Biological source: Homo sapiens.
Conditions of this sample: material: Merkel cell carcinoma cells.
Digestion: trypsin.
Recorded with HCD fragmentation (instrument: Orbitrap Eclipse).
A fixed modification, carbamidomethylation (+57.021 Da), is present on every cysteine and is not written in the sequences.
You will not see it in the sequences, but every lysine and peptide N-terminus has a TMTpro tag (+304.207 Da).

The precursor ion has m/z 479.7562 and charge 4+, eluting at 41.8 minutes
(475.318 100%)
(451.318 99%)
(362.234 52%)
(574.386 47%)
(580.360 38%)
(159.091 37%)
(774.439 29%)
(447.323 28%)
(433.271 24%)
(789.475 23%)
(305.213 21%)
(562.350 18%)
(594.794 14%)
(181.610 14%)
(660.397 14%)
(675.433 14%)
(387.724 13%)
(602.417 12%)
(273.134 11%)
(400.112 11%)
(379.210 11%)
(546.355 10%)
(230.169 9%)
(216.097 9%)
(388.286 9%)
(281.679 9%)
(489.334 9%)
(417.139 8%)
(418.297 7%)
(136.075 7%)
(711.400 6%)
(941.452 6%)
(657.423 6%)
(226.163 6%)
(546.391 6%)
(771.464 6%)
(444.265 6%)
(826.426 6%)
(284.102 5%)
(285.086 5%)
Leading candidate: GIVTNWDDMEK [99%]
PTMs: only the fixed ones
Calculated monoisotopic mass: 1915.0006 Da
Error: -2.6 ppm
Intensity explained: 71%
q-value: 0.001
Termini: one end was not made by the enzyme
Fragment matches: 159.09: W immonium, 216.10: internal-TN, 226.16: y1 2+, 281.68: y2-H2O 2+, 305.21: tag ion, 362.23: b1, 417.14: internal-WDD, 447.32: a2, 451.32: y1, 475.32: b2, 546.39: a3, 562.35: y2-H2O, 574.39: b3, 580.36: y2, 657.42: b4-H2O, 675.43: b4, 711.40: y3, 771.46: b5-H2O, 789.48: b5, 826.43: y4, 941.45: y5